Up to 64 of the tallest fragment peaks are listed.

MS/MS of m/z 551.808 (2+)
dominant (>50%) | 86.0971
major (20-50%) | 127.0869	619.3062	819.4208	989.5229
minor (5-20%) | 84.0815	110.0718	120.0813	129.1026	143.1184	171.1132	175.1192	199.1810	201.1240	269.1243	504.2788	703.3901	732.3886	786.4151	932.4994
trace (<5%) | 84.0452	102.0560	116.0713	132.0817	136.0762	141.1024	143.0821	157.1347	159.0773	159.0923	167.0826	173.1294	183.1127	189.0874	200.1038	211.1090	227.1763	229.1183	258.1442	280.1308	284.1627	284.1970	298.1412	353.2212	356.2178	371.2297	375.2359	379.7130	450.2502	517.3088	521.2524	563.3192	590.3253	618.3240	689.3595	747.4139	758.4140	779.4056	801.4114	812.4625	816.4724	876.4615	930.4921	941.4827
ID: LGLSLDETVR
Conf.: 99%
Monoisotopic mass: 1101.6030 Da; Bond coverage: 8 of 9; Observed mass: 1101.601 Da
Fragment matches: 175.1192: y1 | 375.2359: y3 | 504.2788: y4 | 619.3062: y5 | 732.3886: y6 | 819.4208: y7 | 932.4994: y8 | 989.5229: y9 | 171.1132: b2 | 284.1970: b3 | 371.2297: b4 | 801.4114: y7-H2O | 353.2212: b4-H2O | 143.1184: a2 | 173.1294: internal LS-CO | 183.1127: internal LS-H2O | 201.1240: internal LS | 229.1183: internal LD | 258.1442: internal GLS | 84.0452: imm. E-H2O | 86.0971: imm. L/I | 102.0560: imm. E

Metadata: Species sampled: Pseudomonas aeruginosa BWHPSA046. Experimental condition: strain: PAO1; material: total cell lysate; extract: streptavidin enrichment of desthiobiotin-clicked proteins. Proteolysis was carried out with trypsin. Instrument: Q Exactive Plus. Fragments with a clear isotope pattern were recalculated as singly charged ions.